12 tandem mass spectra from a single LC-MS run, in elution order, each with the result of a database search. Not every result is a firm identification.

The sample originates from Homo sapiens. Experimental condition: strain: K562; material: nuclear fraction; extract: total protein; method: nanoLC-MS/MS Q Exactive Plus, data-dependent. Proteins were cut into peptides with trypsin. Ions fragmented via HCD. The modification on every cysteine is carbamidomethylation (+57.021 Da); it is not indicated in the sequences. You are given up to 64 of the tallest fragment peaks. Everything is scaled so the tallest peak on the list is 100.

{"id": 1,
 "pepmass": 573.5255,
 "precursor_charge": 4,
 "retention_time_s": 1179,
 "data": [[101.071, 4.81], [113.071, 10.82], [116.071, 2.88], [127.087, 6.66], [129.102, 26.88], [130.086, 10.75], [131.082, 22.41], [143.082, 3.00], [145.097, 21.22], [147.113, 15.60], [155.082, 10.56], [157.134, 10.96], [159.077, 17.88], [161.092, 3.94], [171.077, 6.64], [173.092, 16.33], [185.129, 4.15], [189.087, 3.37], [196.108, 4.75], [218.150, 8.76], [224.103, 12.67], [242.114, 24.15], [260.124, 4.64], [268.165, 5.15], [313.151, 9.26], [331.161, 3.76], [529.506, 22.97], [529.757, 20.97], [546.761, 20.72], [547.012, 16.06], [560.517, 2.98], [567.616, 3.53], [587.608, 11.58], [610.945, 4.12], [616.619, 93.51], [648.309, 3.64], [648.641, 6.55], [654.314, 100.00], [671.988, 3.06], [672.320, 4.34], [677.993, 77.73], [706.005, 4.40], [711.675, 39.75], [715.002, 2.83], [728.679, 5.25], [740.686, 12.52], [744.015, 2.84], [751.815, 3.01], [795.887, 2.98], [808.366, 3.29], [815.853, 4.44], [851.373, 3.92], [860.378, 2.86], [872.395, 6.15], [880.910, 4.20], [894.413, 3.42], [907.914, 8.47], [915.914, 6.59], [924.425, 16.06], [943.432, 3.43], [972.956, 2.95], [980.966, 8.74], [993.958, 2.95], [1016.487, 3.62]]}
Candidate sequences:
1) ASTALSNEQQARRDCQEQAK (probable)
Peak labels: 101.07 = Q immonium, 129.10 = y1-H2O, 130.09 = y1-NH3, 131.08 = a2, 145.10 = TA-CO internal, 147.11 = y1, 155.08 = TA-H2O internal, 157.13 = AL-CO internal, 159.08 = b2, 161.09 = ST-CO internal, 171.08 = ST-H2O internal, 173.09 = TA internal, 185.13 = AL internal, 189.09 = ST internal, 218.15 = y2, 242.11 = b3-H2O, 260.12 = b3, 313.15 = b4-H2O, 331.16 = b4, 587.61 = y14 3+, 616.62 = y15 3+, 654.31 = y16 3+, 677.99 = y17 3+, 711.68 = y18 3+, 740.69 = y19 3+, 872.40 = y14-NH3 2+, 880.91 = y14 2+, 915.91 = y15-NH3 2+, 924.43 = y15 2+, 980.97 = y16 2+, 1016.49 = y17 2+

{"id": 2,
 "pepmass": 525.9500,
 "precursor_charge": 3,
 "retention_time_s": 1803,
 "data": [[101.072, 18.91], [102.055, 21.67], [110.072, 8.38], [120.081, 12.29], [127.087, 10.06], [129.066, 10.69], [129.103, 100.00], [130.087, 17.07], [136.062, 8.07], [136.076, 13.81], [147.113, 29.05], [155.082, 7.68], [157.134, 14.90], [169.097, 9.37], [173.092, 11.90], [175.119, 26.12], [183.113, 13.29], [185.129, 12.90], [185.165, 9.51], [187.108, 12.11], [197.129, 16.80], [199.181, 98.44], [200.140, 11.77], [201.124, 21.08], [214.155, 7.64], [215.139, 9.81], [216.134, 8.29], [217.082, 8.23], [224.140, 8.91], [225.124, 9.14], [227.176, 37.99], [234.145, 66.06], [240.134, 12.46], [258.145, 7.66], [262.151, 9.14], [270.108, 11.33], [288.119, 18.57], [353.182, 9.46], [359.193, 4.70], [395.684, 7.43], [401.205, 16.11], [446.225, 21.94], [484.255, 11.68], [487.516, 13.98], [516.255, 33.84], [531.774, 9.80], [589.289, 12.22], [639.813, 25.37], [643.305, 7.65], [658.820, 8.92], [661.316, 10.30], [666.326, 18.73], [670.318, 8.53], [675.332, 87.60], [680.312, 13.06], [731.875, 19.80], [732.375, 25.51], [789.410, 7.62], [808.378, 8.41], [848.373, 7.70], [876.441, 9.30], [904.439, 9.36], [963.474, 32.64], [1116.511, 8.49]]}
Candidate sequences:
1) ILATDVSSKNTPDSK (probable)
Peak labels: 129.10 = y1-H2O, 130.09 = y1-NH3, 147.11 = y1, 155.08 = AT-H2O internal, 157.13 = LA-CO internal, 169.10 = VS-H2O internal, 173.09 = AT internal, 185.13 = LA internal, 187.11 = VS internal, 199.18 = a2, 216.13 = y2-H2O, 217.08 = TD internal, 227.18 = b2, 234.15 = y2, 270.11 = ATD-H2O internal, 288.12 = ATD internal, 401.21 = LATD internal, 446.23 = y4, 531.77 = y10 2+, 589.29 = y11 2+, 639.81 = y12 2+, 643.31 = y6-H2O, 661.32 = y6, 666.33 = y13-H2O 2+, 675.33 = y13 2+, 731.88 = y14 2+, 732.38 = y14 2+ isotope, 789.41 = y7, 876.44 = y8, 963.47 = y9

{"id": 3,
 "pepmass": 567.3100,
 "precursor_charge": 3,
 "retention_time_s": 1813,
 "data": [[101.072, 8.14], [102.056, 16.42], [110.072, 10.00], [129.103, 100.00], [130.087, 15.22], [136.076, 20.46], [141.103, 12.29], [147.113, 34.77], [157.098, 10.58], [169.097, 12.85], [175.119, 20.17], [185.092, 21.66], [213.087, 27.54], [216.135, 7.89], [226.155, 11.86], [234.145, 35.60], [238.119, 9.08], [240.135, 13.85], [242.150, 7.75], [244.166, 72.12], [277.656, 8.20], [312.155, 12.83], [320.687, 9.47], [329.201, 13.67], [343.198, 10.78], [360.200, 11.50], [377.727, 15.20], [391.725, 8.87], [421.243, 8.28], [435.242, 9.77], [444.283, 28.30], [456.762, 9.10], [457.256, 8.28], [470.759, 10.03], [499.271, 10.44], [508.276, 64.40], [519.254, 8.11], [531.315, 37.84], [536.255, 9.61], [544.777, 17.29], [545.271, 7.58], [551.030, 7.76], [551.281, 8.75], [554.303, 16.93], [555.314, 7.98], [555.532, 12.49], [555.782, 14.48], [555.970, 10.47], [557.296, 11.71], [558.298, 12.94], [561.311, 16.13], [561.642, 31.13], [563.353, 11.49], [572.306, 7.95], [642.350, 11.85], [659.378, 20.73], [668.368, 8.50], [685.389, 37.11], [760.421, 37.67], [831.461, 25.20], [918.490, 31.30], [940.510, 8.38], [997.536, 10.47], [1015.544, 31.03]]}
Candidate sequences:
1) KDAKEIPSATQSPISK (confident)
Peak labels: 101.07 = Q immonium, 102.06 = E immonium, 129.10 = y1-H2O, 130.09 = y1-NH3, 147.11 = y1, 157.10 = PS-CO internal, 185.09 = PS internal, 216.14 = a2, 234.15 = y2, 343.20 = b6 2+, 391.73 = b7 2+, 435.24 = b8 2+, 444.28 = y4, 470.76 = b9 2+, 499.27 = y10-H2O 2+, 508.28 = y10 2+, 531.32 = y5, 561.31 = prec-H2O 3+, 561.64 = prec-NH3 3+, 572.31 = b5, 642.35 = y6-NH3, 659.38 = y6, 668.37 = b6-NH3, 685.39 = b6, 760.42 = y7, 831.46 = y8, 918.49 = y9, 940.51 = b9, 997.54 = y10-H2O, 1015.54 = y10

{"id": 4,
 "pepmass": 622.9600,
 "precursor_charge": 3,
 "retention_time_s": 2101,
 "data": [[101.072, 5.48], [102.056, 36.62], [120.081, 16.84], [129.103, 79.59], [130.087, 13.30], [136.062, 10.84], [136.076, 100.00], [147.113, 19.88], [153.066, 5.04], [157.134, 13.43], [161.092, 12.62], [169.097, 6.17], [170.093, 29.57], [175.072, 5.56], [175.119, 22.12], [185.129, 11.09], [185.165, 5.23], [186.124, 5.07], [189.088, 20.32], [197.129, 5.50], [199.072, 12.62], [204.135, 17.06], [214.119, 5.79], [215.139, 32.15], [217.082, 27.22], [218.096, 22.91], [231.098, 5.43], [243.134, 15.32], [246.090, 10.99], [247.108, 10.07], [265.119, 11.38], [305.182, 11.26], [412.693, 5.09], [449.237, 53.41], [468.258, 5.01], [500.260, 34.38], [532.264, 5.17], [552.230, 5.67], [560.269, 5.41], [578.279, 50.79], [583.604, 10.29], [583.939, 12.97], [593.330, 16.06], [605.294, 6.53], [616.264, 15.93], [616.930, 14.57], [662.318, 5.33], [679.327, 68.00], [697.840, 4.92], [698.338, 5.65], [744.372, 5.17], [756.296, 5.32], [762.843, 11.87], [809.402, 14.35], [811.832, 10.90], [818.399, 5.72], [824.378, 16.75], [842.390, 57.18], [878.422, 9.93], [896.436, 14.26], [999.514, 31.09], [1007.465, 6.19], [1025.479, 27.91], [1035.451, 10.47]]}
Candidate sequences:
1) TSKYLTDSEYTEGSTGK (confident)
Peak labels: 102.06 = E immonium, 129.10 = y1-H2O, 130.09 = y1-NH3, 136.08 = Y immonium, 147.11 = y1, 161.09 = a2, 186.12 = y2-H2O, 189.09 = b2, 197.13 = LT-H2O internal, 199.07 = TD-H2O internal, 204.14 = y2, 215.14 = LT internal, 217.08 = TD internal, 231.10 = TE internal, 247.11 = YT-H2O internal, 265.12 = YT internal, 305.18 = y3, 412.69 = y8-H2O 2+, 449.24 = y5, 560.27 = y6-H2O, 578.28 = y6, 593.33 = b5, 679.33 = y7, 809.40 = b7, 824.38 = y8-H2O, 842.39 = y8, 878.42 = b8-H2O, 896.44 = b8, 1007.47 = b9-H2O, 1025.48 = b9

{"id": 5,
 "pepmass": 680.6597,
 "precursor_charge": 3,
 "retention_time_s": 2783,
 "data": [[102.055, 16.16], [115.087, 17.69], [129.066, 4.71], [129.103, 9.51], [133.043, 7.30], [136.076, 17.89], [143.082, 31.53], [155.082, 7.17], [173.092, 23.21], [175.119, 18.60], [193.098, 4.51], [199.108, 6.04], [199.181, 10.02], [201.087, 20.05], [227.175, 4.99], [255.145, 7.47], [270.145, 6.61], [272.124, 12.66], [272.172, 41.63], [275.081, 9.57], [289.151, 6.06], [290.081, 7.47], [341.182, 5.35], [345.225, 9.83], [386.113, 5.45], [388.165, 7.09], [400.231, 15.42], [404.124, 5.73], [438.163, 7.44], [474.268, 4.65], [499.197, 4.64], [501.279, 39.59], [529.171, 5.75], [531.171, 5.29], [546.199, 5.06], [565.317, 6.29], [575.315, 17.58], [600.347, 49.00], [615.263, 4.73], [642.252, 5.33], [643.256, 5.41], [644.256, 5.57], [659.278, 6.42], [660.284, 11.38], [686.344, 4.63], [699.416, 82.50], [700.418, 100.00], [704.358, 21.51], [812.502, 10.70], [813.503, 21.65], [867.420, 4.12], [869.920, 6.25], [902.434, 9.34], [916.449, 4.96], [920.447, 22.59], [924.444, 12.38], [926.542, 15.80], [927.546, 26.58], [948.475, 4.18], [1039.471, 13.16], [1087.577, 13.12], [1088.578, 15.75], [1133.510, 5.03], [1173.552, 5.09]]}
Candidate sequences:
1) AETNSRVSGVDGYETEGIR (confident)
Peak labels: 102.06 = E immonium, 136.08 = Y immonium, 173.09 = a2, 175.12 = y1, 201.09 = b2, 272.12 = GVD internal, 345.23 = y3, 400.23 = RVSG internal, 474.27 = y4, 575.32 = y5, 686.34 = y6-H2O, 704.36 = y6, 867.42 = y7, 869.92 = y16 2+, 902.43 = b9, 920.45 = y17 2+, 924.44 = y8, 1039.47 = y9, 1173.55 = b12

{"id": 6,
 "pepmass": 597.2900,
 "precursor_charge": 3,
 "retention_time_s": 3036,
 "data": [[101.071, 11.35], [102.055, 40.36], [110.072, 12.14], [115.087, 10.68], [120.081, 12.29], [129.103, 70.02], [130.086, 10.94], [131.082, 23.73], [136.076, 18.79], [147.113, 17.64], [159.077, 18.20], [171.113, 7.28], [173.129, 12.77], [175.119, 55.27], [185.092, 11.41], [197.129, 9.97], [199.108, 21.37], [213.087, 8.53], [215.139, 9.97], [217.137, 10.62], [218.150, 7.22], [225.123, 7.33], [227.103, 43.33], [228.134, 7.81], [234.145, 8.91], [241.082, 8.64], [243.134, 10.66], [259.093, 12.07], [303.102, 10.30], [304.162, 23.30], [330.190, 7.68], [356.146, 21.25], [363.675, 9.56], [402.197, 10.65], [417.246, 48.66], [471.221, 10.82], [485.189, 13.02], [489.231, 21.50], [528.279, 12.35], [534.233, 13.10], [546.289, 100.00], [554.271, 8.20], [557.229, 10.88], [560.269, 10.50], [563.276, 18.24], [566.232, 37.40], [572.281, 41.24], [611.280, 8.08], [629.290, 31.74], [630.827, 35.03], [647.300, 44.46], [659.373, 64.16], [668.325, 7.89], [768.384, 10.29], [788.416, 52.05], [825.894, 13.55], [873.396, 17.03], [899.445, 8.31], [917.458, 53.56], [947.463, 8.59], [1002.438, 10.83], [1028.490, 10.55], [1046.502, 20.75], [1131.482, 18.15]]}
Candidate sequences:
1) SAKDGTSPEEEIEIER (confident)
Peak labels: 102.06 = E immonium, 131.08 = a2, 159.08 = b2, 175.12 = y1, 185.09 = SP internal, 199.11 = PE-CO internal, 215.14 = EI-CO internal, 225.12 = EI-H2O internal, 227.10 = PE internal, 241.08 = EE-H2O internal, 243.13 = EI internal, 259.09 = EE internal, 304.16 = y2, 330.19 = y5 2+, 356.15 = PEE internal, 363.68 = b8-H2O 2+, 402.20 = b4, 417.25 = y3, 485.19 = PEEE internal, 528.28 = y4-H2O, 546.29 = y4, 560.27 = b6, 563.28 = y9-H2O 2+, 572.28 = y9 2+, 629.29 = b7-H2O, 647.30 = b7, 659.37 = y5, 788.42 = y6, 873.40 = b9, 899.45 = y7-H2O, 917.46 = y7, 1002.44 = b10, 1028.49 = y8-H2O, 1046.50 = y8, 1131.48 = b11

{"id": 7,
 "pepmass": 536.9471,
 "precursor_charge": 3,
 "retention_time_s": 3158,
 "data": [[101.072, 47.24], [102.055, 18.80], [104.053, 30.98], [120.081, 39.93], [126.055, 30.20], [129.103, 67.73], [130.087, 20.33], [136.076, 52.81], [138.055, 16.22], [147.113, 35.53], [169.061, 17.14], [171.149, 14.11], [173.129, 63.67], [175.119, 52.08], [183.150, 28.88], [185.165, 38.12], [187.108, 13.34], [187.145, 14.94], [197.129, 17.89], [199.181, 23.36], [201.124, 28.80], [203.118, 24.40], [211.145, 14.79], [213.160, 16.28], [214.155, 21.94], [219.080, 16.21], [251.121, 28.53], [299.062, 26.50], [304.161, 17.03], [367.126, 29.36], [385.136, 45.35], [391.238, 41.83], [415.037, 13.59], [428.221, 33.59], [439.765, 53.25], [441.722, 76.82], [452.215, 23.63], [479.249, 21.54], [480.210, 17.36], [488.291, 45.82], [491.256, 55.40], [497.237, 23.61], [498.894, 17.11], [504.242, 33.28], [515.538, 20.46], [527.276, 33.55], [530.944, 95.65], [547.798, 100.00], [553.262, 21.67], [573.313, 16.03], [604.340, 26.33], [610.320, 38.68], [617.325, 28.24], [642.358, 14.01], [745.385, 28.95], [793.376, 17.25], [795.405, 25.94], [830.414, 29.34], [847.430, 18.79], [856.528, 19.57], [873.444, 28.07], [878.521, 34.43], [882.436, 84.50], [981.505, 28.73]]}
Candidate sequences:
1) QGDTILVSGMKTGSSK (probable)
Peak labels: 101.07 = a1, 104.05 = M immonium, 129.10 = y1-H2O, 130.09 = y1-NH3, 147.11 = y1, 169.06 = b2-NH3, 385.14 = b4-NH3, 441.72 = y9 2+, 479.25 = y5, 491.26 = y10 2+, 497.24 = b5-H2O, 530.94 = prec-H2O 3+, 547.80 = y11 2+, 604.34 = y12 2+, 610.32 = b6-H2O, 795.41 = y8, 882.44 = y9, 981.51 = y10

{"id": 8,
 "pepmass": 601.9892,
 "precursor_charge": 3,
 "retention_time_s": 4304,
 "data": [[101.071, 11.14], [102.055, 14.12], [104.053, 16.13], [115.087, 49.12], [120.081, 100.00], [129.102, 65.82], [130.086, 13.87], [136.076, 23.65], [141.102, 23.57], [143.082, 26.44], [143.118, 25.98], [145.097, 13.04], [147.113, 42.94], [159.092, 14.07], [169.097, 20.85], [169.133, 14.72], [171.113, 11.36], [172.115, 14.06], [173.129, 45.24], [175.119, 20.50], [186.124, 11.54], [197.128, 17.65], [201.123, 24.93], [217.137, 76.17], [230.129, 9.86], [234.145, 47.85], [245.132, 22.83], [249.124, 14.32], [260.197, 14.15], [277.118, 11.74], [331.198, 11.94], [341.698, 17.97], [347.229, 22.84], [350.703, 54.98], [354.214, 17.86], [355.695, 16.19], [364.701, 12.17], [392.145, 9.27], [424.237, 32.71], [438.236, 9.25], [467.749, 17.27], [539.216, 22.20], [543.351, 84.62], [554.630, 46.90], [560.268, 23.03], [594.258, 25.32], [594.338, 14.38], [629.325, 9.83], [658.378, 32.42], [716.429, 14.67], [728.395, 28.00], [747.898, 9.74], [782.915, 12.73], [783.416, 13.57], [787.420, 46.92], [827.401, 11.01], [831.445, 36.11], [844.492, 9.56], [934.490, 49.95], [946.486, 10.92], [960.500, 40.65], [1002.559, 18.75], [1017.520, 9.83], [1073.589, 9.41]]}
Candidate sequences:
1) AAPAGKTSSVFEDPVISK (confident)
Peak labels: 102.06 = E immonium, 115.09 = a2, 120.08 = F immonium, 129.10 = y1-H2O, 130.09 = y1-NH3, 143.08 = b2, 147.11 = y1, 234.15 = y2, 347.23 = y3, 354.21 = PAGK internal, 392.15 = FED internal, 467.75 = y8 2+, 543.35 = y5, 554.63 = y16 3+, 658.38 = y6, 782.92 = y15 2+, 783.42 = y15 2+ isotope, 787.42 = y7, 831.45 = y16 2+, 934.49 = y8

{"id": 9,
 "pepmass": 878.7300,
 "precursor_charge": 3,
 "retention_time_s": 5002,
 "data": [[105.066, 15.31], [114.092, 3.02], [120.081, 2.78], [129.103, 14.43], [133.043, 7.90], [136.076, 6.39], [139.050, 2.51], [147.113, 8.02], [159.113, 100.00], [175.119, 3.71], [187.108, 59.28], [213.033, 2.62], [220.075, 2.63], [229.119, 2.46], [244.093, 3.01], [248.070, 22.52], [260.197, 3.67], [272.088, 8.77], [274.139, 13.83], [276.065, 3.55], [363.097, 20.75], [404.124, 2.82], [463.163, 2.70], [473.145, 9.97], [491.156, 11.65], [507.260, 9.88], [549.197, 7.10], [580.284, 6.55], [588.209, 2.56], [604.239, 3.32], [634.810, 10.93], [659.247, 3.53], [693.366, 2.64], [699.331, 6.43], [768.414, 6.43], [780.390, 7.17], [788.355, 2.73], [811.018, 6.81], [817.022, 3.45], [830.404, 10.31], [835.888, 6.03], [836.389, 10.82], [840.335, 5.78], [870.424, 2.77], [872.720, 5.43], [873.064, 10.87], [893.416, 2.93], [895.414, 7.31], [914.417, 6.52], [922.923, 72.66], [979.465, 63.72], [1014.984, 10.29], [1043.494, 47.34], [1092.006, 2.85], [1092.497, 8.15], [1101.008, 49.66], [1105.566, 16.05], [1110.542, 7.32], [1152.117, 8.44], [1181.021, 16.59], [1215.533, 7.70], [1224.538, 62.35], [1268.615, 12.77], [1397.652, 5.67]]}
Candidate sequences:
1) SVSCDGALSSCIESASKDSSVSCIK (confident)
Peak labels: 129.10 = y1-H2O, 133.04 = C(cam) immonium, 147.11 = y1, 159.11 = a2, 187.11 = b2, 220.08 = SC-CO internal, 244.09 = DGA internal, 248.07 = SC internal, 260.20 = y2, 274.14 = b3, 276.07 = CD internal, 363.10 = SCD internal, 404.12 = CDGA internal, 507.26 = y4, 549.20 = b5, 588.21 = b6-H2O, 634.81 = y12 2+, 659.25 = b7-H2O, 693.37 = y6, 699.33 = y13 2+, 780.39 = y7, 835.89 = y15 2+, 836.39 = y15 2+ isotope, 872.72 = prec-H2O 3+, 895.41 = y8, 914.42 = y17-NH3 2+, 922.92 = y17 2+, 979.47 = y18 2+, 1014.98 = y19 2+, 1043.49 = y20 2+, 1092.01 = y21-H2O 2+, 1092.50 = y21-NH3 2+, 1101.01 = y21 2+, 1110.54 = y10, 1181.02 = y22 2+, 1215.53 = y23-H2O 2+, 1224.54 = y23 2+, 1268.62 = y12, 1397.65 = y13

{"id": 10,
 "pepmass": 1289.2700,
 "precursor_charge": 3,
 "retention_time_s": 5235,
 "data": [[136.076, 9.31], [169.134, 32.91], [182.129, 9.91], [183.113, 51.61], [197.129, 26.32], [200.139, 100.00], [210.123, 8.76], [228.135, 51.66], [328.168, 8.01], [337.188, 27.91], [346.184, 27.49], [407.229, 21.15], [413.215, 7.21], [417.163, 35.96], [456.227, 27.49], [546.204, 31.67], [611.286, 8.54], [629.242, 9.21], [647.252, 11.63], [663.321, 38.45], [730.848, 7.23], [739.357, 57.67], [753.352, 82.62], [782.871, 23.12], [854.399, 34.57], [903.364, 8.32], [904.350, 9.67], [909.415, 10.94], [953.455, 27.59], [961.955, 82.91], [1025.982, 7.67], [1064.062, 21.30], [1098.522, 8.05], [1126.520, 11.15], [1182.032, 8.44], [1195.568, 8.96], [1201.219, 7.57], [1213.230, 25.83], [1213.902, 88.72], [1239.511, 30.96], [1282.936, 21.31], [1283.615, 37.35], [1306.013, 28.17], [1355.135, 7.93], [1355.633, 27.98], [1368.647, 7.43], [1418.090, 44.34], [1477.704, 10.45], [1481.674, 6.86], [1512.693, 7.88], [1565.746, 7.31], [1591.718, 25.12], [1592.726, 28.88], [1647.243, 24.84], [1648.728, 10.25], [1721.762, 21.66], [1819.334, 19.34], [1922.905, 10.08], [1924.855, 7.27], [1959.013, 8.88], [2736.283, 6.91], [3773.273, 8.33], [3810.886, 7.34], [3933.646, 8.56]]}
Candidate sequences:
1) QVPVMQGTGMQGASIQGGSQPGGFSPGQNQVTPQDHEK picked at isotope +1 (possible)
2) QVPVMQ[Deamidated]GTGMQGASIQGGSQPGGFSPGQNQVTPQDHEK (unlikely)
Peak labels, taking the likeliest candidate: 169.13 = VP-CO internal, 197.13 = VP internal, 200.14 = a2, 210.12 = b2-H2O, 228.14 = b2, 328.17 = PVM internal, 407.23 = b4-NH3, 413.22 = y3, 456.23 = PVMQ internal, 730.85 = y13-NH3 2+, 739.36 = y13 2+, 753.35 = y6, 782.87 = y14 2+, 854.40 = y7, 961.96 = y18 2+, 1025.98 = y19 2+, 1126.52 = y22 2+, 1182.03 = y23-NH3 2+, 1195.57 = y10, 1213.23 = y36 3+, 1282.94 = prec-H2O 3+, 1477.70 = y13, 1512.69 = y30 2+, 1591.72 = y32 2+, 1647.24 = y33-NH3 2+, 1819.33 = y36 2+, 1922.91 = y18

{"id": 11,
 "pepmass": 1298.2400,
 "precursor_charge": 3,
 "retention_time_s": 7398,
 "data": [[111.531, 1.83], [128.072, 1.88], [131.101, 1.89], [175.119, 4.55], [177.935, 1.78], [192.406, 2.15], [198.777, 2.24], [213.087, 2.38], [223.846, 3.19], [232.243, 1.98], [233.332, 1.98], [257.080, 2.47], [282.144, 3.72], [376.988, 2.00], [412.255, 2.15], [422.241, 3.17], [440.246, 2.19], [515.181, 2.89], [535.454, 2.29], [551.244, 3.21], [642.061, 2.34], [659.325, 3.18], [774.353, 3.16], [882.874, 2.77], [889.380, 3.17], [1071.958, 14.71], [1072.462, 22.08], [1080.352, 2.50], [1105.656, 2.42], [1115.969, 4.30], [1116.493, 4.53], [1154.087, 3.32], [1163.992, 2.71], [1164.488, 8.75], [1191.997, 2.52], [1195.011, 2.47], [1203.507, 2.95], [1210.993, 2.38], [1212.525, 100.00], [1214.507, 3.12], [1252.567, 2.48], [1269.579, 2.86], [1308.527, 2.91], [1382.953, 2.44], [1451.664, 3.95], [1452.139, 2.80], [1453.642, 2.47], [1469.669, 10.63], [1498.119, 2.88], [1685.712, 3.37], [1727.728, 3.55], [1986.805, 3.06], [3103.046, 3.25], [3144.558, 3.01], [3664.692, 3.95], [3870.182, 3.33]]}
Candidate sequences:
1) AGPTLTDENGDDLGLPPSPGDTSYYQDQVDDFHEAR (probable)
Peak labels: 175.12 = y1, 282.14 = PPS internal, 412.26 = a5, 422.24 = b5-H2O, 440.25 = b5, 551.24 = PPSPGD internal, 659.33 = y5, 774.35 = y6, 889.38 = y7, 1071.96 = y18 2+, 1072.46 = y18 2+ isotope, 1116.49 = y9, 1163.99 = y20 2+, 1203.51 = y21-H2O 2+, 1212.53 = y21 2+, 1214.51 = y10-NH3, 1451.66 = b15-H2O, 1469.67 = b15, 1685.71 = y13

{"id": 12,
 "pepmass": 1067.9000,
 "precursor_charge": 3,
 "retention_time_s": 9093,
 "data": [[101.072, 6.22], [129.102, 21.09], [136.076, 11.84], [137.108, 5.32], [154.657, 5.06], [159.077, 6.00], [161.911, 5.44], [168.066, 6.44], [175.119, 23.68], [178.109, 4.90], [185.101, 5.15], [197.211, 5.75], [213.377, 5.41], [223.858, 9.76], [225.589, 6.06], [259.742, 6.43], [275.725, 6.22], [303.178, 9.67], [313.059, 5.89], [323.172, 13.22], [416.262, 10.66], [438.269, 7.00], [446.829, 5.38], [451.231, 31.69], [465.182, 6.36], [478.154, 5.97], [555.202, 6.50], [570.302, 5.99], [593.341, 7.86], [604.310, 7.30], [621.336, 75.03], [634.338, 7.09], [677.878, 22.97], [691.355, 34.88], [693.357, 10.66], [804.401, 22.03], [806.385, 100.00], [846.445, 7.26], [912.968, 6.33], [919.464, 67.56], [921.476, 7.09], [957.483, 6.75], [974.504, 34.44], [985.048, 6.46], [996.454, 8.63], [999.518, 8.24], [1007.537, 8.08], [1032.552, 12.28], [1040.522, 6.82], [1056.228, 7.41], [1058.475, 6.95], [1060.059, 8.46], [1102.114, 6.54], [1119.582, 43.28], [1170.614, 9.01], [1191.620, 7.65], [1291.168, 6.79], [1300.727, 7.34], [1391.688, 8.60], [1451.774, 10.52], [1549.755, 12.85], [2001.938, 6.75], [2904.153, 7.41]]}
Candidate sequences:
1) GLPPQQPQQPLLNLQGTNSASLLN[Deamidated]GSMLQR (probable)
Peak labels: 101.07 = Q immonium, 159.08 = GT internal, 175.12 = y1, 303.18 = y2, 323.17 = PPQ internal, 416.26 = y3, 438.27 = PLLN internal, 451.23 = y8-H2O 2+, 593.34 = a6, 604.31 = b6-NH3, 621.34 = b6, 634.34 = y5, 691.36 = y6, 806.39 = y7, 846.45 = b8, 919.46 = y8, 957.48 = b9-NH3, 974.50 = b9, 1032.55 = y9, 1119.58 = y10, 1291.17 = y24 2+, 1391.69 = y13, 1549.76 = y15